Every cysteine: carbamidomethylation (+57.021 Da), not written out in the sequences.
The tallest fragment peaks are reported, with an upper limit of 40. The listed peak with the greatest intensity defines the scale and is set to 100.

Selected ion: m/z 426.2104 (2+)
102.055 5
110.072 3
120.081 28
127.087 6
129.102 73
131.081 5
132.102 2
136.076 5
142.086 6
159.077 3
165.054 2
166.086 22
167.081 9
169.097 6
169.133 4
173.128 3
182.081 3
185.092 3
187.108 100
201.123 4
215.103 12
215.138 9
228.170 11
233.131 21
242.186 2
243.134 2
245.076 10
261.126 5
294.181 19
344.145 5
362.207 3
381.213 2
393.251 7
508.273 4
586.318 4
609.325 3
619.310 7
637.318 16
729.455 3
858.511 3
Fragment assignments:
  166.086 y(1)
  294.181 y(2)
  393.251 y(3)
  508.273 y(4)
  637.318 y(5)
  215.103 b(2)
  344.145 b(3)
  619.310 y(5)-H2O
  187.108 a(2)
  228.170 int(VK)
  245.076 int(ED)
  102.055 immonium E
  120.081 immonium F
Sequence: DVEDVKF
Est. probability: 99%
Formula: C38H58N8O14; Backbone bonds with an ion: 5 of 6; Neutral mass: 850.406 Da; Stretches of unproven order: D1-V2

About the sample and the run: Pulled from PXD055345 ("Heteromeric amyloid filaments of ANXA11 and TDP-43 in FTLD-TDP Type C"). The sample analysed here came from Homo sapiens. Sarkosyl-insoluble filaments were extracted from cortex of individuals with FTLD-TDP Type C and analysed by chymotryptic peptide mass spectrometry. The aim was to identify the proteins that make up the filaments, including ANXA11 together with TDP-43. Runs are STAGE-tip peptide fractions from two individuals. Sample details: material: prefrontal cortex, sarkosyl-insoluble filament extract; clinical group: FTLD-TDP type C; extract: sarkosyl-insoluble, chymotrypsin digest; fraction: 1. The proteins had been digested by chymotrypsin. Fragmentation: HCD; instrument: Q Exactive Plus.